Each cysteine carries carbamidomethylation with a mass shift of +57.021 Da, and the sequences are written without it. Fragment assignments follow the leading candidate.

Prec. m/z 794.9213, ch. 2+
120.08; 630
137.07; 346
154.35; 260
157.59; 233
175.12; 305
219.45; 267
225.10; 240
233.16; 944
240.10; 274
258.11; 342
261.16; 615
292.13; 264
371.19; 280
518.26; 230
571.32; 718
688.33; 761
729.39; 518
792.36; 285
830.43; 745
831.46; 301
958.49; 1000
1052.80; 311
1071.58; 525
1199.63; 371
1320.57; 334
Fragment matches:
y1+: 175.12
y5+: 571.32
y7+: 729.39
y8+: 830.43
y9+: 958.49
y10+: 1071.58
y11+: 1199.63
b2+: 261.16
b4+: 518.26
a2+: 233.16
internal-EQ-H2O: 240.10
internal-EQ: 258.11
internal-IEQ: 371.19
F immonium: 120.08
Candidates:
1. FIEQLQTGTPEGIR [99%]
Modifications: none | Elemental formula: C70H113N19O23 | Explained intensity: 68% | Backbone bonds with an ion: 8 of 13 | Neutral mass: 1587.828 Da | Stretches of unproven order: F1-I2, G8-T9, P10-I13

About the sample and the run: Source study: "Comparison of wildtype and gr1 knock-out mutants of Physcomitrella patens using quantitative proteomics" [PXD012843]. The sample analysed here came from Physcomitrium patens. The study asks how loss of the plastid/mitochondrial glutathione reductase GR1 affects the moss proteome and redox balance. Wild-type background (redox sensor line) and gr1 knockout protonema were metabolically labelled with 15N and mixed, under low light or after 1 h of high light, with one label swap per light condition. Proteins were proteolysed with trypsin. Acquisition: HCD on Q Exactive.